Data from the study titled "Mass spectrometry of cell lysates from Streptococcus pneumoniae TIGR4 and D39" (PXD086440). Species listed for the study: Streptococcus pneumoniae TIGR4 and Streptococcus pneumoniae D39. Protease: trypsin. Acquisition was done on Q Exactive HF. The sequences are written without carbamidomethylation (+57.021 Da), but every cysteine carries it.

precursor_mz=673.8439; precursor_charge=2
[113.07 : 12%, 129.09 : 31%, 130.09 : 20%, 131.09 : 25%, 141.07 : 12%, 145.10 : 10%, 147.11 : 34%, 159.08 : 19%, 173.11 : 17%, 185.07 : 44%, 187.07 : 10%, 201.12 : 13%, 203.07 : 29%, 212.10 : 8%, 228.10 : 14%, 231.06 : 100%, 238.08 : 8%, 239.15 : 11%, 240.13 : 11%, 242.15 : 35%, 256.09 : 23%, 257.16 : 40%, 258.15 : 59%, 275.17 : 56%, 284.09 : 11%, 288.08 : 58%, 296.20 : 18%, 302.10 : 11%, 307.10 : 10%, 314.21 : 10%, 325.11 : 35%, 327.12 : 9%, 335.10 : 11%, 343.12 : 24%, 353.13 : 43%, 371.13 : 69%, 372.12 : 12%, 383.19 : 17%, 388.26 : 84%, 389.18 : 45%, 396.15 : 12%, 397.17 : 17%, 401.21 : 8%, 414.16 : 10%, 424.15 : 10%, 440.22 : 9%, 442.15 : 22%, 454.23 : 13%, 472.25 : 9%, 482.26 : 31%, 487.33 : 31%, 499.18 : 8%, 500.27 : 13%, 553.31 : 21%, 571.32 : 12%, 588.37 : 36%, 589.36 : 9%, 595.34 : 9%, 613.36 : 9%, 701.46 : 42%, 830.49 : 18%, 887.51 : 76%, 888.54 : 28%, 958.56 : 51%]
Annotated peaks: y1-NH3 = 130.09, GT-H2O internal = 141.07, y1 = 147.11, GT internal = 159.08, GE internal = 187.07, TV internal = 201.12, a2 = 203.07, b2 = 231.06, IQ internal = 242.15, y2-H2O = 257.16, y2-NH3 = 258.15, y2 = 275.17, b3 = 288.08, LTV-H2O internal = 296.20, LTV internal = 314.21, b4-H2O = 371.13, y3 = 388.26, b5-H2O = 442.15, y4 = 487.33, b6-H2O = 499.18, y5 = 588.37, y6 = 701.46, y7 = 830.49, y8 = 887.51, y9 = 958.56
Proposed peptides:
1. DDGTAGELTVIQK | 99%
Modified residues: none | Formula: C56H95N15O23 | Mass error: +0.5 ppm | Backbone bonds with an ion: 11 of 12 | Protein: Phenylalanine--tRNA ligase beta subunit (pheT, Q97S34) | Location: 486-498